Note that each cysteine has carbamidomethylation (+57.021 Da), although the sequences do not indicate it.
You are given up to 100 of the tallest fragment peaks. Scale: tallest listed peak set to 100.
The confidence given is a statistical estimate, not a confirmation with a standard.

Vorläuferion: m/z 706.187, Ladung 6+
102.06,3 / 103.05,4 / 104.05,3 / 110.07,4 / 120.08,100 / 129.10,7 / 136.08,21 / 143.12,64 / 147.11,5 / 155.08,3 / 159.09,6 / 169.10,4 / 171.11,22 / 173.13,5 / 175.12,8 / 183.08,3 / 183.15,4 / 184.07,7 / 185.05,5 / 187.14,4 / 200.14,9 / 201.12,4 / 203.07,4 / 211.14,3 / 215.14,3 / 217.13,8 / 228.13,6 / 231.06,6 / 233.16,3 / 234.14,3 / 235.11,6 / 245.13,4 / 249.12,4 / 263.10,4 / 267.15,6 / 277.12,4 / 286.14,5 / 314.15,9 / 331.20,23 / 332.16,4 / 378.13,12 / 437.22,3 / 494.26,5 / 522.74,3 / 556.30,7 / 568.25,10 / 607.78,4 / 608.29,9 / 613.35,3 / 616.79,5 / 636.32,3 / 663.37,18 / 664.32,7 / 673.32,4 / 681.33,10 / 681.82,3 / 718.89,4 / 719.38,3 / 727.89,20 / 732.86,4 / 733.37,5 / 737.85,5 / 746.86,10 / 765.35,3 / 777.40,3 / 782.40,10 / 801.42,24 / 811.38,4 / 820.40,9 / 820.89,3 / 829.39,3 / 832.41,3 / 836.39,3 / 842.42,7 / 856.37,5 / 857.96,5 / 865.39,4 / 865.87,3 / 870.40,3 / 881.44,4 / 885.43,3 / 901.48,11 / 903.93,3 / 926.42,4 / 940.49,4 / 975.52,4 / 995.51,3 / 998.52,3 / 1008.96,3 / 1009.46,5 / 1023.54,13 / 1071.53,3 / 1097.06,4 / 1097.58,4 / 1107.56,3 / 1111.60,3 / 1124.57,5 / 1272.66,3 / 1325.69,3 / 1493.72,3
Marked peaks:
- y1, 147.11
- y2, 234.14
- y3, 331.20
- y4, 494.26
- y6 3+, 249.12
- y7, 842.42
- y8, 998.52
- y9, 1111.60
- y9 2+, 556.30
- y11 2+, 663.37
- y12 2+, 727.89
- y13 2+, 801.42
- y14 2+, 857.96
- y15 2+, 901.48
- y17 2+, 1023.54
- b2, 171.11
- b3, 286.14
- y1-H2O, 129.10
- y12-H2O 2+, 718.89
- y12-NH3 2+, 719.38
- a2, 143.12
- internal PA, 169.10
- internal SI-CO, 173.13
- internal TI-CO, 187.14
- internal SI, 201.12
- internal DD-CO, 203.07
- internal TI, 215.14
- internal FP-CO, 217.13
- internal DD, 231.06
- internal FS, 235.11
- internal FP, 245.13
- internal DF, 263.10
- internal FE, 277.12
- internal PFS-H2O, 314.15
- internal PFS, 332.16
- internal DDF, 378.13
- E immonium, 102.06
- M immonium, 104.05
- H immonium, 110.07
- F immonium, 120.08
- Y immonium, 136.08
- W immonium, 159.09
Candidates, best first:
- GLDDFFPAWVNHAMHTSIFPFSLFETILRPHNYPSK (confidence 90%)
Modified residues: none; Backbone bonds with an ion: 16 of 35; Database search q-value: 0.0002; Protein match: Androgen-dependent TFPI-regulating protein (Adtrp, Q8C138); Measured neutral mass: 4231.078 Da

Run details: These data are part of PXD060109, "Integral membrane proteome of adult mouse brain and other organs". The sample was obtained from Mus musculus. The protein sample was treated with trypsin for digestion.